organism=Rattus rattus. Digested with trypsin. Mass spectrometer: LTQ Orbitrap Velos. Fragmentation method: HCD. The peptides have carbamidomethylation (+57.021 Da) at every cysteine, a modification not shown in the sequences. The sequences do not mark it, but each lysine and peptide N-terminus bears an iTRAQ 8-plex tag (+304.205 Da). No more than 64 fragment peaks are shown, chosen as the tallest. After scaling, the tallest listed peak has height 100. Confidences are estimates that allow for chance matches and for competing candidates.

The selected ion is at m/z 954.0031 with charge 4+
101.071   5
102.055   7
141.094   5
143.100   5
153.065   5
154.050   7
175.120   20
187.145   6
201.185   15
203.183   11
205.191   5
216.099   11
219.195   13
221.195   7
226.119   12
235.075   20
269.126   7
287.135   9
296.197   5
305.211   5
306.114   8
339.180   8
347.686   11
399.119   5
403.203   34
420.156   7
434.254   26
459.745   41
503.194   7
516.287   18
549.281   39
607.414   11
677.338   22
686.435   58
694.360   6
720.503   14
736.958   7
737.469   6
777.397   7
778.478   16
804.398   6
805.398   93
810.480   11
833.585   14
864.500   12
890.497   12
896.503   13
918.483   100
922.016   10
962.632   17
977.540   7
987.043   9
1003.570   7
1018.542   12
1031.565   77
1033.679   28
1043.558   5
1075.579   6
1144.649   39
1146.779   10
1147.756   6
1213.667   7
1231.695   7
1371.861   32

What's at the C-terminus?
R, that is, arginine.

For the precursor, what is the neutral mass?
Take the m/z, subtract 1.00728, multiply what remains by 4, and you get 3811.983 Da.

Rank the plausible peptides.
EDQQLLLSM(ox)ANTLEDGDM(ox)TPQLAEIIKR, probability 0.99

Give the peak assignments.
b5 (918.483); b4 (805.398); b6 (1031.565); y9 2+ (686.435); b2 (549.281); b7 (1144.649); y9 (1371.861); y6 (1033.679); b1 (434.254); b3 (677.338); internal-SM(ox) (235.075); y1 (175.120); y5 (962.632); y11-CH4SO 2+ (778.478); y3 (720.503); y4 (833.585); y13 2+ (896.503); a5 (890.497); internal-PQ (226.119); y13-CH4SO 2+ (864.500); y15 2+ (1018.542); internal-NT (216.099); y11 2+ (810.480); y2 (607.414); internal-ANT (287.135); internal-SM(ox)A (306.114); internal-ANT-H2O (269.126); a6 (1003.570); b8-H2O (1213.667); a4 (777.397); imm. E (102.055); internal-SM(ox)AN (420.156); b8 (1231.695); y10 2+ (736.958); y10 2+ M+1 (737.469); tag ion (305.211); imm. Q (101.071)